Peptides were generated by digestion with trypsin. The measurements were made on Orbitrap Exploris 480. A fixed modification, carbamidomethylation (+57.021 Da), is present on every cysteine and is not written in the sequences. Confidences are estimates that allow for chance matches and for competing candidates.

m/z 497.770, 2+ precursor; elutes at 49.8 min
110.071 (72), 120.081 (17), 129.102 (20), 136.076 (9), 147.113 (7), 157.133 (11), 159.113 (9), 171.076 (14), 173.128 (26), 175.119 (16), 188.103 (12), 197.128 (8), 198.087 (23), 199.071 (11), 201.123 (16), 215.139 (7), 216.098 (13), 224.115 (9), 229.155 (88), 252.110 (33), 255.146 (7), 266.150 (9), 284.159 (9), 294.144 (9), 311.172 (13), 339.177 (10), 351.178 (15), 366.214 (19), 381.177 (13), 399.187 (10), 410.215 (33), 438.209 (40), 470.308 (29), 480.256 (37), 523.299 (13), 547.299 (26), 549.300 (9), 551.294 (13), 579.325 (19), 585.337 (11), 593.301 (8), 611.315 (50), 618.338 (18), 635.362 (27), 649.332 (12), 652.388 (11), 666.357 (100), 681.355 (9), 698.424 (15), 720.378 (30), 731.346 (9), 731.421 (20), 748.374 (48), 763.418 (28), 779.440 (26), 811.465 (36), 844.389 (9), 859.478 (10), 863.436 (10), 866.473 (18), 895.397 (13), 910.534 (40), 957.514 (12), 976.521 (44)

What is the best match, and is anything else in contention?
* QSISVNHPL	almost certain, 99%

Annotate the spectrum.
[(229.155, "y2"), (366.214, "y3"), (480.256, "y4"), (579.325, "y5"), (666.357, "y6"), (779.440, "y7"), (866.473, "y8"), (216.098, "b2"), (863.436, "b8"), (649.332, "y6-NH3"), (198.087, "b2-H2O"), (199.071, "b2-NH3"), (311.172, "b3-H2O"), (399.187, "b4-NH3"), (611.315, "b6-H2O"), (748.374, "b7-H2O"), (188.103, "a2"), (173.128, "SI-CO internal"), (201.123, "SI internal"), (224.115, "NH-CO internal"), (252.110, "NH internal"), (351.178, "VNH internal"), (438.209, "SVNH internal"), (110.071, "imm(H)")]